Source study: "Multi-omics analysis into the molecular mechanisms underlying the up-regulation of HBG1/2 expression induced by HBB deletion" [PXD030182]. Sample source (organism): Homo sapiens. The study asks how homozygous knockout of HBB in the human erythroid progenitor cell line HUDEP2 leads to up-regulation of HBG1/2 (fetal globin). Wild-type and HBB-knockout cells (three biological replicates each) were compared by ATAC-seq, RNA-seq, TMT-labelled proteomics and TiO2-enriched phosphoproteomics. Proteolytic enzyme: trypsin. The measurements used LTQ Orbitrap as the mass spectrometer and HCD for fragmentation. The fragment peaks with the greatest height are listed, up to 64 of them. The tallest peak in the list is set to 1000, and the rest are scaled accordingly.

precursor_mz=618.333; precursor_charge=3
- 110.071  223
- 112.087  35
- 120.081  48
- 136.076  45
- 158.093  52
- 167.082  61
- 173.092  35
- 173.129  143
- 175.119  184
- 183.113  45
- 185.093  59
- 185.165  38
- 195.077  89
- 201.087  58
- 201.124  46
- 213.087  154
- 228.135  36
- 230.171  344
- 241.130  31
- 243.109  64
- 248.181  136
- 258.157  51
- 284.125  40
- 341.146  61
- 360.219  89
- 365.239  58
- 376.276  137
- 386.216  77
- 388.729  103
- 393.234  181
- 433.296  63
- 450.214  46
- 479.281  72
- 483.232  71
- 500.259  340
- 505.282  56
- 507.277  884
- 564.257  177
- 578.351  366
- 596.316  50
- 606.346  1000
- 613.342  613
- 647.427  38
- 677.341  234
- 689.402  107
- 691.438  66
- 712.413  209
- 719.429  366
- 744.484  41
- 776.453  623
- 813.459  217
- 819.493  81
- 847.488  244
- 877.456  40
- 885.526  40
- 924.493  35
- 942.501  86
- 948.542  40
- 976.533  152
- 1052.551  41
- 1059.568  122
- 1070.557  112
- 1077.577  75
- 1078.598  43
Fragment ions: 175.12 y1+ +R | 450.21 y3+ +QM(ox) | 564.26 y4+ +N | 677.34 y5+ +L | 877.46 y7+ +TV | 393.23 b1+ +(tmt)-Y | 507.28 b2+ +N | 606.35 b3+ +V | 719.43 b4+ +L | 776.45 b5+ +G | 847.49 b6+ +A | 976.53 b7+ +E | 1077.58 b8+ +T | 158.09 y1-NH3+ | 258.16 y2-CH4SO+ | 386.22 y3-CH4SO+ | 500.26 y4-CH4SO+ | 613.34 y5-CH4SO+ | 712.41 y6-CH4SO+ | 813.46 y7-CH4SO+ | 942.50 y8-CH4SO+ | 1070.56 y10-CH4SO+ | 1059.57 b8-H2O+ | 365.24 a1+ | 479.28 a2+ | 578.35 a3+ | 691.44 a4+ | 819.49 a6+ | 948.54 a7+ | 173.09 int. AE-CO | 173.13 int. TV-CO | 183.11 int. TV-H2O | 201.09 int. AE | 201.12 int. TV | 228.14 int. LN | 243.11 int. NQ | 112.09 Imm-R-NH3 | 136.08 Imm-Y | 230.17 tag ion
Putative peptide: (tmt)-YNVLGAETVLNQM(ox)R (confidence 99%)
Modified residues: a TMT 6/10/11-plex tag on the N-terminus and oxidation on M13
Elemental formula: C77[13C]4H134N21[15N]O25S
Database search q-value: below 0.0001
Taxon: Homo sapiens